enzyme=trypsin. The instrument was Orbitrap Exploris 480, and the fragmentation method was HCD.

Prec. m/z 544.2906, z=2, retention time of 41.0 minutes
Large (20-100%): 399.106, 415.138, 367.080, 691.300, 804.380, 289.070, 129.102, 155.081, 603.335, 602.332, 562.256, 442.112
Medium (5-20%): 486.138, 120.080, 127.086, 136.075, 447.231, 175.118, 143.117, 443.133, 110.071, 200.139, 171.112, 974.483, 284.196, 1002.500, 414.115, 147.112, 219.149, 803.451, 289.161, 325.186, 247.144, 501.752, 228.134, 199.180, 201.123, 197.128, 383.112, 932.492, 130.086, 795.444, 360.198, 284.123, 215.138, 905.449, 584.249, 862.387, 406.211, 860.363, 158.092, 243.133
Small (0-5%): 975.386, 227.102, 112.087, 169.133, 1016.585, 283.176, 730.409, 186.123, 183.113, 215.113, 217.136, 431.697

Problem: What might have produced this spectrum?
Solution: LGIIEDASNR - near certain, 99%

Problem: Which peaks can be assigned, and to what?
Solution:
175.118  y1 +R
289.161  y2 +N
447.231  y4 +AS
562.256  y5 +D
691.300  y6 +E
804.380  y7 +I
974.483  y9 +GI
171.112  b2 +LG
284.196  b3 +I
158.092  y1-NH3
143.117  a2
112.087  Imm-R-NH3

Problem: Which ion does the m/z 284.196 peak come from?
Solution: mz=284.196; ion=b3; description=the first 3 residues (LGI), charge 1+

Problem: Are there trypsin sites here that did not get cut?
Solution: None.

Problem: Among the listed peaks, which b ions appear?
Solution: b2 and b3.

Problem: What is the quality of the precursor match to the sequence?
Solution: The mass error is -0.3 ppm, as the calculated m/z is 544.2907.